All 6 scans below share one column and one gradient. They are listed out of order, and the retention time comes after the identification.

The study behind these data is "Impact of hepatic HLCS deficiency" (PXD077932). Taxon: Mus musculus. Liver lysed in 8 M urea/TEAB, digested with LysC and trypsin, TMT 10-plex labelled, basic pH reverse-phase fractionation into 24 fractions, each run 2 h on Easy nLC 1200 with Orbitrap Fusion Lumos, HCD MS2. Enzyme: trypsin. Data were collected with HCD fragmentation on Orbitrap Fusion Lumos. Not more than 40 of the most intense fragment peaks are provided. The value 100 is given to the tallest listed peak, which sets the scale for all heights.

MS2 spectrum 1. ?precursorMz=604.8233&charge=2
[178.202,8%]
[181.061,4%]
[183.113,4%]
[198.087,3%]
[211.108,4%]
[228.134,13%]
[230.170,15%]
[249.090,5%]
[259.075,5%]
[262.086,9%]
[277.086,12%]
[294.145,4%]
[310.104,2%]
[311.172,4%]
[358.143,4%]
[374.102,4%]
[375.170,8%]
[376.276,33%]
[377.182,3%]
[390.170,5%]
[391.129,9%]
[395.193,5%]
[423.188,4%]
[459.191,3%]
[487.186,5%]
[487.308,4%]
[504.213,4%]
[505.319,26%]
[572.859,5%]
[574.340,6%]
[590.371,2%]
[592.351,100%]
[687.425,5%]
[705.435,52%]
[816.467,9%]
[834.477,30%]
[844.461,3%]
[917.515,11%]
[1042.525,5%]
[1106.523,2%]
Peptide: LNM(+15.99)ELSEK(+229.16)
Estimated confidence: near certain
Next best: none
Assigned peaks: 376.276 (y1), 505.319 (y2), 592.351 (y3), 705.435 (y4), 834.477 (y5), 228.134 (b2), 375.170 (b3), 504.213 (b4), 487.308 (y2-H2O), 574.340 (y3-H2O), 687.425 (y4-H2O), 816.467 (y5-H2O), 917.515 (y6-CH4SO), 211.108 (b2-NH3), 311.172 (b3-CH4SO), 358.143 (b3-NH3), 487.186 (b4-NH3), 249.090 (int. M(+15.99)E-CO), 259.075 (int. M(+15.99)E-H2O), 262.086 (int. NM(+15.99)), 277.086 (int. M(+15.99)E), 390.170 (int. M(+15.99)EL), 391.129 (int. NM(+15.99)E), 230.170 (tag ion)
RT (min): 29.4

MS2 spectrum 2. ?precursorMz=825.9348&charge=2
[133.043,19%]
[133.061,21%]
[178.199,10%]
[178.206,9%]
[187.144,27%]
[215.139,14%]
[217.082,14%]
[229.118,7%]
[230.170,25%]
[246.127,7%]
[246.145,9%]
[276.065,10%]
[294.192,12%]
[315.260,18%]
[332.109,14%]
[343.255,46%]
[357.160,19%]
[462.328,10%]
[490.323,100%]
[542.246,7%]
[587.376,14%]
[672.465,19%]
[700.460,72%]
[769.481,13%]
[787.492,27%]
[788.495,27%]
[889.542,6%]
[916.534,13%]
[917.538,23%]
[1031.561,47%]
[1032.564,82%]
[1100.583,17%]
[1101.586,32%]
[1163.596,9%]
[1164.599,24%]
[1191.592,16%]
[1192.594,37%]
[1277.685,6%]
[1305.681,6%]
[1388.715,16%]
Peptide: (+229.16)-IFPISEDC(+57.02)LTLN
Estimated confidence: near certain
Next best: none
Assigned peaks: 133.061 (y1), 246.145 (y2), 343.255 (b1), 490.323 (b2), 587.376 (b3), 700.460 (b4), 787.492 (b5), 916.534 (b6), 1031.561 (b7), 1191.592 (b8), 229.118 (y2-NH3), 769.481 (b5-H2O), 315.260 (a1), 462.328 (a2), 672.465 (a4), 1163.596 (a8), 187.144 (int. LT-CO), 215.139 (int. LT), 217.082 (int. SE), 276.065 (int. DC(+57.02)), 332.109 (int. SED), 542.246 (int. PISED), 133.043 (immonium C(cam)), 230.170 (tag ion), 788.495 (b5 iso1)
RT (min): 73.7

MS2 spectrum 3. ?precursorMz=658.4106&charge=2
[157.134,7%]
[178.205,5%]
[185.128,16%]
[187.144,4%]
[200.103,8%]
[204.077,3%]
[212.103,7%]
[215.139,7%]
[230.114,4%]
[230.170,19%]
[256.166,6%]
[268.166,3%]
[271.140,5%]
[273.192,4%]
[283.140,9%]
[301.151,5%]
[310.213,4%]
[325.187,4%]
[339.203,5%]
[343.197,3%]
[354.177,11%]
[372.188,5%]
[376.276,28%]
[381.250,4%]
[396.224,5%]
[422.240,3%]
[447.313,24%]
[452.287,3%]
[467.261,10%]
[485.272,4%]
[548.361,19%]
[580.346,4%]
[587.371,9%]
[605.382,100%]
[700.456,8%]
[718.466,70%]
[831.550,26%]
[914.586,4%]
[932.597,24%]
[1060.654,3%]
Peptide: IAAQTLLGTAK(+229.16)
Estimated confidence: near certain
Next best: none
Assigned peaks: 376.276 (y1), 447.313 (y2), 548.361 (y3), 605.382 (y4), 718.466 (y5), 831.550 (y6), 932.597 (y7), 1060.654 (y8), 185.128 (b2), 256.166 (b3), 485.272 (b5), 587.371 (y4-H2O), 700.456 (y5-H2O), 914.586 (y7-H2O), 467.261 (b5-H2O), 580.346 (b6-H2O), 157.134 (a2), 187.144 (int. TL-CO), 200.103 (int. AQ), 212.103 (int. QT-H2O), 215.139 (int. TL), 230.114 (int. QT), 271.140 (int. AAQ), 283.140 (int. AQT-H2O), 301.151 (int. AQT), 325.187 (int. QTL-H2O), 343.197 (int. QTL), 372.188 (int. AAQT), 230.170 (tag ion)
RT (min): 50.8

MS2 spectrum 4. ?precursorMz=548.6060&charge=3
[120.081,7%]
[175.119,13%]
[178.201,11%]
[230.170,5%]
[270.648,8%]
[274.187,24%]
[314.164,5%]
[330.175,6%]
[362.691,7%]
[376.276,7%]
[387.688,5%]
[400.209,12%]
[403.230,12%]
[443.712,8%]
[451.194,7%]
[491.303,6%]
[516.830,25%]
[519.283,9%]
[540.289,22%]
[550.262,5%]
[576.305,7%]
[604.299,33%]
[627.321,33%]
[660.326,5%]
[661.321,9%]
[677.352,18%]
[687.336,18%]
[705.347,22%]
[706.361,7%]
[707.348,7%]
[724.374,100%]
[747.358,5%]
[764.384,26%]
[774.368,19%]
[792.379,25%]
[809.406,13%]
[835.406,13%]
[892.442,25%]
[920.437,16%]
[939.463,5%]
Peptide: RWGFGTSQPSHEVR
Estimated confidence: near certain
Next best: none
Assigned peaks: 175.119 (y1), 274.187 (y2), 403.230 (y3), 540.289 (y4), 270.648 (y4²⁺), 627.321 (y5), 314.164 (y5²⁺), 724.374 (y6), 362.691 (y6²⁺), 939.463 (y8), 400.209 (b3), 604.299 (b5), 705.347 (b6), 792.379 (b7), 920.437 (b8), 706.361 (y6-H2O), 707.348 (y6-NH3), 835.406 (y7-NH3), 687.336 (b6-H2O), 774.368 (b7-H2O), 387.688 (b7-H2O²⁺), 576.305 (a5), 677.352 (a6), 764.384 (a7), 892.442 (a8), 451.194 (int. PSHE), 550.262 (int. PSHEV), 120.081 (immonium F)
RT (min): 31.1

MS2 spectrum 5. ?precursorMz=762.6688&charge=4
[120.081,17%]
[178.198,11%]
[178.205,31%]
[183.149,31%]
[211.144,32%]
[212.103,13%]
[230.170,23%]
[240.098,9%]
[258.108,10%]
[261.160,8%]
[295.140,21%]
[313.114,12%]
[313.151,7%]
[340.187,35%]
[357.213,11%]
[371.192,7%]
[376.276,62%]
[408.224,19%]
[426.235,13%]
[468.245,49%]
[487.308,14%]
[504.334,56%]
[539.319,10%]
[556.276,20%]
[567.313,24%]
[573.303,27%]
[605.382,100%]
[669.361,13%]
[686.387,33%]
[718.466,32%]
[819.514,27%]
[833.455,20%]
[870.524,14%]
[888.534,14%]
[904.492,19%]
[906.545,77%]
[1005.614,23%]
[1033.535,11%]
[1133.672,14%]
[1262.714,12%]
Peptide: NPTLFIFAENDTVIPLEQVSTLTQK(+229.16)
Estimated confidence: near certain
Next best: none
Assigned peaks: 376.276 (y1), 504.334 (y2), 605.382 (y3), 718.466 (y4), 819.514 (y5), 906.545 (y6), 1005.614 (y7), 1133.672 (y8), 1262.714 (y9), 212.103 (b2), 313.151 (b3), 426.235 (b4), 573.303 (b5), 686.387 (b6), 833.455 (b7), 904.492 (b8), 1033.535 (b9), 487.308 (y2-NH3), 888.534 (y6-H2O), 295.140 (b3-H2O), 408.224 (b4-H2O), 556.276 (b5-NH3), 669.361 (b6-NH3), 183.149 (int. IP-CO), 211.144 (int. IP), 240.098 (int. EQ-H2O), 258.108 (int. EQ), 261.160 (int. LF), 340.187 (int. PLE), 371.192 (int. LEQ), 468.245 (int. PLEQ), 567.313 (int. PLEQV), 120.081 (immonium F), 230.170 (tag ion)
RT (min): 78.9

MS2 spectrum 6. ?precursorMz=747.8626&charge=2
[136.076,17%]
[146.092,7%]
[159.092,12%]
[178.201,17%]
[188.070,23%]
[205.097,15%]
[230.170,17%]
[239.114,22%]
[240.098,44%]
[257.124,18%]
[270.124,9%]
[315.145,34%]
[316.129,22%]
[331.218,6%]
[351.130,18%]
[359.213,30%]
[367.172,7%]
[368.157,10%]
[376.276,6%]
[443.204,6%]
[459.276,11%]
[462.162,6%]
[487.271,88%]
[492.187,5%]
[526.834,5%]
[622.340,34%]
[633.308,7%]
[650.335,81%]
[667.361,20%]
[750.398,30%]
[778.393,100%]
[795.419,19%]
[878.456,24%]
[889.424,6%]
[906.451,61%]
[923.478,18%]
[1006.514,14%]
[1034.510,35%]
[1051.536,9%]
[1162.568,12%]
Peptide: (+229.16)-EQYQQQQQW
Estimated confidence: near certain
Next best: none
Assigned peaks: 205.097 (y1), 359.213 (b1), 487.271 (b2), 650.335 (b3), 778.393 (b4), 906.451 (b5), 1034.510 (b6), 1162.568 (b7), 315.145 (y2-H2O), 316.129 (y2-NH3), 443.204 (y3-H2O), 633.308 (b3-NH3), 889.424 (b5-NH3), 331.218 (a1), 459.276 (a2), 622.340 (a3), 750.398 (a4), 878.456 (a5), 1006.514 (a6), 257.124 (int. QQ), 136.076 (immonium Y), 159.092 (immonium W), 230.170 (tag ion)
RT (min): 45.0